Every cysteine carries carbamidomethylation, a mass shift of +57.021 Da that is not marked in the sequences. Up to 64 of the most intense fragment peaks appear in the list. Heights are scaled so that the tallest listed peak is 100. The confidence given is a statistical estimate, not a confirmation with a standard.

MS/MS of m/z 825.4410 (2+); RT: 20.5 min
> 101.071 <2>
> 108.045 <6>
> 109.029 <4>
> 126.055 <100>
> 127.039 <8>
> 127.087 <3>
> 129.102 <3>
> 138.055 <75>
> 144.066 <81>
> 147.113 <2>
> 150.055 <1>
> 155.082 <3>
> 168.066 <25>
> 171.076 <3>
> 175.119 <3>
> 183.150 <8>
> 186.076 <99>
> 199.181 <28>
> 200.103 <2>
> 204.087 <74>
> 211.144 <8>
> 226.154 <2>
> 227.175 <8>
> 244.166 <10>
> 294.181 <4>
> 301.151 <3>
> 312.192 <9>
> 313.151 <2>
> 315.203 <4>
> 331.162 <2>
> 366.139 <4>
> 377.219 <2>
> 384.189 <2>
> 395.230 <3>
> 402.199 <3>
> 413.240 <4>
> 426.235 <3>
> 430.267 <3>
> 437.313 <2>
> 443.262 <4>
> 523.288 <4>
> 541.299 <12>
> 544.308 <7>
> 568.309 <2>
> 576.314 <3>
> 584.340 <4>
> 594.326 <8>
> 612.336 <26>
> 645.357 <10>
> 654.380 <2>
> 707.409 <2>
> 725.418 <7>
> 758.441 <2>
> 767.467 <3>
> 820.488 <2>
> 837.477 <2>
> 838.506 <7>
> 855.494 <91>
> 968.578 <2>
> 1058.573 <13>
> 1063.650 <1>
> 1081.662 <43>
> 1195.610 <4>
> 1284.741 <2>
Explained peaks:
147.113 → y1 +K
244.166 → y2 +P
315.203 → y3 +A
443.262 → y4 +Q
544.308 → y5 +T
645.357 → y6 +T
758.441 → y7 +L
855.494 → y8 +P
968.578 → y9 +I
227.175 → b2 +LI
437.313 → b4 +PL
767.467 → b7 +TTQ
838.506 → b8 +A
129.102 → y1-H2O
226.154 → y2-H2O
426.235 → y4-NH3
837.477 → y8-H2O
820.488 → b8-H2O
199.181 → a2
138.055 → oxonium HexNAc fragment
144.066 → oxonium HexNAc fragment
168.066 → oxonium HexNAc-2H2O
186.076 → oxonium HexNAc-H2O
204.087 → oxonium HexNAc
366.139 → oxonium HexHexNAc
1081.662 → Y0
1284.741 → Y1
183.150 → internal IP-CO
200.103 → internal QA
211.144 → internal IP
294.181 → internal PLT-H2O
301.151 → internal TQA
312.192 → internal PLT
313.151 → internal TTQ-H2O
331.162 → internal TTQ
402.199 → internal TTQA
413.240 → internal PLTT
541.299 → internal PLTTQ
612.336 → internal PLTTQA
101.071 → immonium Q
Proposed peptide: LIPLTTQAPK and O-linked sugar of composition HexNAc2Hex1 (+568.212 Da), position not fixed by the fragments
ID confidence: 90%
Close rivals: none close

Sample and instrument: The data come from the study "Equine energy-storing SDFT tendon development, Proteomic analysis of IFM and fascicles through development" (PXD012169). Material from Equus caballus was analysed. For digestion, trypsin was used. Acquisition was done on Q Exactive.